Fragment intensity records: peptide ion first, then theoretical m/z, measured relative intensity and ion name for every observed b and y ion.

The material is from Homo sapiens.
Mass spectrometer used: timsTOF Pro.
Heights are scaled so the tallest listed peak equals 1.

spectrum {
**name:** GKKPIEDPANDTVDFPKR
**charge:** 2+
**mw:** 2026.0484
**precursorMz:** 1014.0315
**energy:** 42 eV
1374.665=0.15 [y12]
1259.638=0.07 [y11]
1165.585=0.40 [b11]
862.478=0.39 [y7]
768.425=1.00 [b7]
761.430=0.15 [y6]
662.362=0.09 [y5]
653.398=0.37 [b6]
547.335=0.34 [y4]
524.355=0.30 [b5]
400.267=0.32 [y3]
314.219=0.21 [b3]
303.214=0.35 [y2]
}

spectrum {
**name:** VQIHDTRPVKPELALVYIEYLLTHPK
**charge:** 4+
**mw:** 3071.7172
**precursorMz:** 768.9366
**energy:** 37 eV
1400.765=0.07 [b12]
1375.762=0.15 [y11]
1276.694=0.23 [y10]
1239.691=0.07 [b21(2+)]
1183.149=0.60 [b20(2+)]
1174.669=0.21 [b10]
1113.630=0.21 [y9]
1101.618=0.23 [b19(2+)]
1037.096=0.16 [b18(2+)]
1014.082=0.15 [y17(2+)]
1000.546=0.50 [y8]
980.554=0.20 [b17(2+)]
901.509=0.34 [y15(2+)]
899.023=0.79 [b16(2+)]
871.504=0.38 [y7]
850.453=0.19 [b7]
849.489=0.46 [b15(2+)]
792.946=0.25 [b14(2+)]
757.428=0.28 [b13(2+)]
708.440=0.59 [y6]
700.886=0.39 [b12(2+)]
694.352=0.52 [b6]
688.385=0.38 [y11(2+)]
638.850=0.17 [y10(2+)]
595.356=1.00 [y5]
593.304=0.32 [b5]
587.838=0.28 [b10(2+)]
557.319=0.45 [y9(2+)]
523.791=0.32 [b9(2+)]
500.777=0.24 [y8(2+)]
482.272=0.40 [y4]
478.277=0.17 [b4]
436.255=0.30 [y7(2+)]
425.730=0.17 [b7(2+)]
381.224=0.18 [y3]
341.218=0.15 [b3]
244.166=0.26 [y2]
228.134=0.44 [b2]
}

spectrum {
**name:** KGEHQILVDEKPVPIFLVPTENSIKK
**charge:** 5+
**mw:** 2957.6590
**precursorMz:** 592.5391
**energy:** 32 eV
1277.685=0.12 [b11]
1275.731=0.09 [y11]
1020.547=0.28 [b9]
1015.578=0.09 [y9]
972.551=0.51 [b17(2+)]
916.510=0.38 [y8]
916.009=0.23 [b16(2+)]
905.545=0.31 [y16(2+)]
905.520=0.18 [b8]
842.475=0.36 [b15(2+)]
819.457=0.29 [y7]
806.452=0.26 [b7]
737.407=0.68 [b13(2+)]
718.409=0.43 [y6]
693.368=0.22 [b6]
687.872=0.38 [b12(2+)]
589.367=0.40 [y5]
580.284=0.20 [b5]
575.299=0.30 [b10(2+)]
508.293=0.32 [y9(2+)]
458.759=1.00 [y8(2+)]
453.264=0.38 [b8(2+)]
452.225=0.34 [b4]
403.730=0.88 [b7(2+)]
347.188=0.44 [b6(2+)]
275.208=0.33 [y2]
}

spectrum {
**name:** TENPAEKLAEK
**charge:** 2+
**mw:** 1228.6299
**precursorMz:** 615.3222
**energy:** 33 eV
1083.532=0.19 [b10]
885.504=0.43 [y8]
717.414=1.00 [y6]
642.273=0.40 [b6]
588.372=0.80 [y5]
513.230=0.89 [b5]
460.277=0.46 [y4]
231.098=0.42 [b2]
}

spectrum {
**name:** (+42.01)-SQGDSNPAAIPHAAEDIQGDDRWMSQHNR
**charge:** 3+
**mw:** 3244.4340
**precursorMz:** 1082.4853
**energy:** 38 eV
1224.067=0.16 [y21(2+)]
1188.549=0.21 [y20(2+)]
1132.006=0.43 [y19(2+)]
1083.480=1.00 [y18(2+)]
1080.496=0.40 [b11]
1066.462=0.36 [b21(2+)]
983.443=0.45 [b10]
979.432=0.43 [y16(2+)]
870.359=0.33 [b9]
821.879=0.08 [y13(2+)]
799.322=0.43 [b8]
728.285=0.07 [b7]
631.232=0.29 [b6]
615.283=0.35 [y9(2+)]
554.279=0.29 [y4]
315.130=0.38 [b3]
}

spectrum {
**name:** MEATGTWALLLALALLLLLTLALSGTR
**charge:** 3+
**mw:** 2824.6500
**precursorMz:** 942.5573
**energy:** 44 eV
1568.015=0.02 [y15]
1555.855=0.02 [b15]
1454.930=0.02 [y14]
1442.771=0.04 [b14]
1383.893=0.02 [y13]
1371.734=0.05 [b13]
1270.809=0.02 [y12]
1258.650=0.12 [b12]
1187.613=0.11 [b11]
1157.725=0.11 [y11]
1074.529=0.17 [b10]
1044.641=0.47 [y10]
961.445=0.21 [b9]
931.557=0.63 [y9]
848.361=0.19 [b8]
818.473=0.80 [y8]
777.324=0.04 [b7]
717.425=0.56 [y7]
604.341=1.00 [y6]
591.244=0.14 [b6]
533.304=0.58 [y5]
490.197=0.08 [b5]
433.175=0.17 [b4]
420.220=0.47 [y4]
333.188=0.47 [y3]
332.127=0.13 [b3]
276.167=0.08 [y2]
261.090=0.31 [b2]
}